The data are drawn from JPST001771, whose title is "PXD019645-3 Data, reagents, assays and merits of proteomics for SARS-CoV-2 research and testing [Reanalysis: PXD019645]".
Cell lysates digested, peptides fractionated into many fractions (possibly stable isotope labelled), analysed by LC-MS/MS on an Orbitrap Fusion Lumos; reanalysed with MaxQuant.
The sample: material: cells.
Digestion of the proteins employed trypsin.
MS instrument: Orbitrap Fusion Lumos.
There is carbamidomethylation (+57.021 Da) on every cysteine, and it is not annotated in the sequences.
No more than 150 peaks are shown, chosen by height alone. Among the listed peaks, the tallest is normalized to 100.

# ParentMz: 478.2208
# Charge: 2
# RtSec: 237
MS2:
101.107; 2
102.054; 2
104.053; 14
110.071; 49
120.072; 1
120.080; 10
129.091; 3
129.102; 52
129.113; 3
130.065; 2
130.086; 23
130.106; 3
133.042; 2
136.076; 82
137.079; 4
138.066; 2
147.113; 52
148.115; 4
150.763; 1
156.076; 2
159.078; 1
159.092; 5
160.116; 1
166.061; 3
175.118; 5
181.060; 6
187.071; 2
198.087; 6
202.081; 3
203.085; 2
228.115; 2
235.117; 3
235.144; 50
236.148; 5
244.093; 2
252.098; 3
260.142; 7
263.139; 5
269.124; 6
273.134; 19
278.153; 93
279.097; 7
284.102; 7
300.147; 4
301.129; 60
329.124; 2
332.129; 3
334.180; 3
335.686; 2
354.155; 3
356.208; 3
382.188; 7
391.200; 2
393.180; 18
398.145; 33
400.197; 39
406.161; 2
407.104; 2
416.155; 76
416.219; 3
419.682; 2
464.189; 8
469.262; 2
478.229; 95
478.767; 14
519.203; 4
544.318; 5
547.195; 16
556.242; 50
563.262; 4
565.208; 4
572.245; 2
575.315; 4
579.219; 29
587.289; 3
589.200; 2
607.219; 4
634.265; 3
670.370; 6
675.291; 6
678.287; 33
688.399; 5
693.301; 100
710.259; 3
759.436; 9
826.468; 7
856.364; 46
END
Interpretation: VYHYDMK
Confidence: confident
Modifications: none; Cleavages seen: 6 of 6; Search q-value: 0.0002; Neutral mass: 954.427 Da
Annotated peaks: 101.107: Imm-K, 104.053: Imm-M, 110.071: Imm-H, 129.102: y(1)-H2O, 130.086: y(1)-NH3, 136.076: Imm-Y, 137.079: Imm-Y+i, 147.113: y(1), 148.115: y(1)+i, 235.144: a(2), 236.148: a(2)+i, 260.142: y(2)-H2O, 263.139: b(2), 273.134: internal-YH-CO, 278.153: y(2), 279.097: internal-YD, 301.129: internal-YH, 382.188: b(3)-H2O, 393.180: y(3), 400.197: b(3), 416.155: internal-HYD, 419.682: y(6)-H2O²⁺, 464.189: internal-YHY, 547.195: internal-HYDM, 556.242: y(4), 563.262: b(4), 579.219: internal-YHYD, 675.291: y(5)-H2O, 678.287: b(5), 693.301: y(5), 856.364: y(6)